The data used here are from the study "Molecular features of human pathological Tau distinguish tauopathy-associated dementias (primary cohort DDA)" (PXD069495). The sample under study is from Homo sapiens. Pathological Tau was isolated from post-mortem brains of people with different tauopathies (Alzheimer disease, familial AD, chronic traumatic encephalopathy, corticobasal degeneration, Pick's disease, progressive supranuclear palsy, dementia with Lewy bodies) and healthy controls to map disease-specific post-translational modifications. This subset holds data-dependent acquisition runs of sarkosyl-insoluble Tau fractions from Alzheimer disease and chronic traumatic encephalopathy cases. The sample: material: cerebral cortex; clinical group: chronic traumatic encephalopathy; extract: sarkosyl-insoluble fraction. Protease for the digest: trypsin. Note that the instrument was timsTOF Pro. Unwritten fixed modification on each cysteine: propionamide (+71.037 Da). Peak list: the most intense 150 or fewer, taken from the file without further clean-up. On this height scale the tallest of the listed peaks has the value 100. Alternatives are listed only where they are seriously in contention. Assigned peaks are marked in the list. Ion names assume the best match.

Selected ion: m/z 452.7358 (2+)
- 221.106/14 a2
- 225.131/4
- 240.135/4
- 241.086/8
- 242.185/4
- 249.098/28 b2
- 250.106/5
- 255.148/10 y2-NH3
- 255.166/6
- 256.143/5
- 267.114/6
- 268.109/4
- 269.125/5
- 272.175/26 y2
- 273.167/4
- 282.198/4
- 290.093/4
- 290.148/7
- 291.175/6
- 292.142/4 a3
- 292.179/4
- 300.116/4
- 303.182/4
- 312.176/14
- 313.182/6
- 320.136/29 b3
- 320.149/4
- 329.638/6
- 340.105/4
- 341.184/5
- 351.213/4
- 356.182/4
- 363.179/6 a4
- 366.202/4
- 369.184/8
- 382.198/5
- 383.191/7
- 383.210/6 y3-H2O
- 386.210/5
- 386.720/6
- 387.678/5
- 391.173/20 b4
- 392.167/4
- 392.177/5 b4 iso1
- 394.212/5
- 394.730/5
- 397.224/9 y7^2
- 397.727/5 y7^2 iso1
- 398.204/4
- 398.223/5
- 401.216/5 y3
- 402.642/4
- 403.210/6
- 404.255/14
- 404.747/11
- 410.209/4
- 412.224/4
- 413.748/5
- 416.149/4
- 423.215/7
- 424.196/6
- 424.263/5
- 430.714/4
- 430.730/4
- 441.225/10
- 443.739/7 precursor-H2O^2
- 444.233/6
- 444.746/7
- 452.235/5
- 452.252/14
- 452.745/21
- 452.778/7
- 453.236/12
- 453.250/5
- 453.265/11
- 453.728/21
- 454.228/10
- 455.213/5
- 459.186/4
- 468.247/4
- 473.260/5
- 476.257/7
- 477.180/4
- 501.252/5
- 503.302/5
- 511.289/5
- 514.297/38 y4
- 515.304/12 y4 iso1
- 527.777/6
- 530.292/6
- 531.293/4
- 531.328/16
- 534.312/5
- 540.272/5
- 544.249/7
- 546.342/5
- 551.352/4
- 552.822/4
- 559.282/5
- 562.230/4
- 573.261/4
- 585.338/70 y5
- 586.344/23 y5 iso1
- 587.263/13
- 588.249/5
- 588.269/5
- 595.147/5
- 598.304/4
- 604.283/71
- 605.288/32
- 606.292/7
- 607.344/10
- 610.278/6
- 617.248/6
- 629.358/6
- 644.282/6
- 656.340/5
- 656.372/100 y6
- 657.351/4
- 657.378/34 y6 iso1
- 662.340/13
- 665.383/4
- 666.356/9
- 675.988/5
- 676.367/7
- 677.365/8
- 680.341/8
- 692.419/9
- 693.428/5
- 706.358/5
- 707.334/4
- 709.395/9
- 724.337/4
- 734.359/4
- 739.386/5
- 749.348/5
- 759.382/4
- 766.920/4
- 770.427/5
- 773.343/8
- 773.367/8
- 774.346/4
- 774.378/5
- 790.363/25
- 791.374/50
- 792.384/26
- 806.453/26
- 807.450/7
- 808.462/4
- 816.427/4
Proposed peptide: [Glu->pyro-Glu]-EHAALEPR
How sure: 85%
Molecular formula: C39H61N13O12 | Calculated mass: 903.4563 Da | Share of listed intensity explained: 31% | Backbone bonds with an ion: 6 of 7 | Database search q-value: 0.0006 | From protein: Aconitate hydratase, mitochondrial (ACO2, Q99798) | Residues: 672-679 | Organism: Homo sapiens | Measured neutral mass: 903.457 Da | Order taken from the database: P7-R8